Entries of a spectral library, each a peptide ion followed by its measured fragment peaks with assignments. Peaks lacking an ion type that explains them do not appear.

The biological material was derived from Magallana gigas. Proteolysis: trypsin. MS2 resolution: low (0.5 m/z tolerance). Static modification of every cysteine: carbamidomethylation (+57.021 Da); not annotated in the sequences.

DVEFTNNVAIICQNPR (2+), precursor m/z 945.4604
674.3	100	y5
787.4	80	y6
838.5	11	y14(2+)
900.4	38	y7
901.4	17	y7 M+1
902.4	19	b8-NH3
919.4	40	b8
920.4	16	b8 M+1
971.5	73	y8
972.5	13	y8 M+1
973.4	14	b9-NH3
990.3	13	b9
1070.6	17	y9
1086.5	21	b10-NH3
1103.4	50	b10
1198.6	8	b11-H2O
1199.5	19	b11-NH3
1216.5	51	b11
1298.7	8	y11
1399.8	8	y12
1618.7	10	b14
Posterior probability: 99%

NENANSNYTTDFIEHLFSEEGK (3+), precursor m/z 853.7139
429.3	4	b4
668.4	3	y11(2+)
696.5	3	y6
809.4	4	y7
827.1	16	y14(2+)
908.5	11	y15(2+)
965.6	16	y16(2+)
1009.2	34	y17(2+)
1066.2	47	y18(2+)
1101.7	36	y19(2+)
1158.8	100	y20(2+)
Posterior probability: 99%